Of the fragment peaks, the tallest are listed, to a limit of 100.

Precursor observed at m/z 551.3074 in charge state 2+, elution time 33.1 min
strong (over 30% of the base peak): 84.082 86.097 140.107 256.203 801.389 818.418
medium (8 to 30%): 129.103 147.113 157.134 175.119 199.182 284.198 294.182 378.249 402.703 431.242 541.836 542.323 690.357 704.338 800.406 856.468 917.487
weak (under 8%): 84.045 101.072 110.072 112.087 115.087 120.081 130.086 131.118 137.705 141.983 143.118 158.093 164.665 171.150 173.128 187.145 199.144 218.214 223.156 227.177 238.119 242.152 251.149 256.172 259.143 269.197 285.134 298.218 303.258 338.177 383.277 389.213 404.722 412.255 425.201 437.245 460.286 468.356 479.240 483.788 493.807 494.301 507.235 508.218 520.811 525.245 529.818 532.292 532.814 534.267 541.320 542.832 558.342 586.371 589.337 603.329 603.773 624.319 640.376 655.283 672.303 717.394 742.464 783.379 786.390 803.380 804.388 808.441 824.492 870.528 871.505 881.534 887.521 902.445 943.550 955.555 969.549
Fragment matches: 256.20 a2, 84.08 Imm-K-NH3, 818.42 y7, 801.39 y7-NH3, 157.13 a1, 284.20 b2, 129.10 y1-H2O, 690.36 y6, 917.49 y8, 800.41 y7-H2O, 294.18 y2, 147.11 y1, 431.24 y3, 110.07 Imm-H, 532.29 y4, 130.09 y1-NH3, 412.26 b3, 603.33 y5, 101.07 Imm-Q, 84.05 Imm-Q-NH3, 120.08 Imm-F, 808.44 b7, 404.72 b7(2+)
First choice: K(+56.03)VQSATHFK
Chance of being right: 0.90
Modified residues: propionylation on K1; Molecular formula: C50H80N14O14; Monoisotopic mass: 1100.5978 Da; Backbone bonds with an ion: 8 of 8; Neutral mass: 1100.600 Da; Order not shown by the fragments: none

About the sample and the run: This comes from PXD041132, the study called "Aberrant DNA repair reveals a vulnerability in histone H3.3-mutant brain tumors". The biological source of the sample is Homo sapiens. Proteolysis: trypsin. Instrument: Q Exactive HF, HCD.